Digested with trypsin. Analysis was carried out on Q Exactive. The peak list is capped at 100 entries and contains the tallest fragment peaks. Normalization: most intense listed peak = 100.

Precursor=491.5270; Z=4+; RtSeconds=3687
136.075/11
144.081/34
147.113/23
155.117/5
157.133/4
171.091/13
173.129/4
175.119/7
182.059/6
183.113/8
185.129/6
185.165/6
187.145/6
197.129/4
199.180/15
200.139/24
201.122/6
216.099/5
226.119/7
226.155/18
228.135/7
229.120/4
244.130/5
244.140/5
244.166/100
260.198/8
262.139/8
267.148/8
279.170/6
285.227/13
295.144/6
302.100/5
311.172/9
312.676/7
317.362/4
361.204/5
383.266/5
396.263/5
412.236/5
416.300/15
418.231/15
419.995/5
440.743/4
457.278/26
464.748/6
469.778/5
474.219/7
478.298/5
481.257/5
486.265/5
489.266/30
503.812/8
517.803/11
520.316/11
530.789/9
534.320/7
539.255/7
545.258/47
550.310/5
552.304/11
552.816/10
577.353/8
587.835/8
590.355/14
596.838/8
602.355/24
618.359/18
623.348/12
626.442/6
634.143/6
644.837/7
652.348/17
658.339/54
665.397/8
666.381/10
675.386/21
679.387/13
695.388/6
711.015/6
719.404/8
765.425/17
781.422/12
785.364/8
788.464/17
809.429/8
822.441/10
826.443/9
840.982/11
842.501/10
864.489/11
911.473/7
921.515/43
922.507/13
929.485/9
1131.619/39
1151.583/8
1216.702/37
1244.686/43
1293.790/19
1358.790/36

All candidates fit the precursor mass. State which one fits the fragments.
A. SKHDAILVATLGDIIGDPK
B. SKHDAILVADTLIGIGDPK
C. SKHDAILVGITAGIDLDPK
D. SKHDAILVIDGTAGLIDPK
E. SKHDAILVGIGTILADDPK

Option E, SKHDAILVGIGTILADDPK. Matched ions (b and y): 7 for A, 9 for B, 10 for C, 7 for D and 14 for E.

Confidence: 99%
Peaks accounted for:
  147.11 y1
  171.09 y3-18^2
  226.16 y2-18
  228.14 GIG internal
  244.17 y2
  302.10 ADD internal
  383.27 ILVG internal
  474.22 y4
  517.80 b10^2
  539.26 b5
  545.26 y5
  550.31 y11^2
  587.84 b12-18^2
  596.84 b12^2
  652.35 b6
  658.34 y6
  765.43 b7
  864.49 b8
  911.47 y9-18
  921.52 b9
  929.49 y9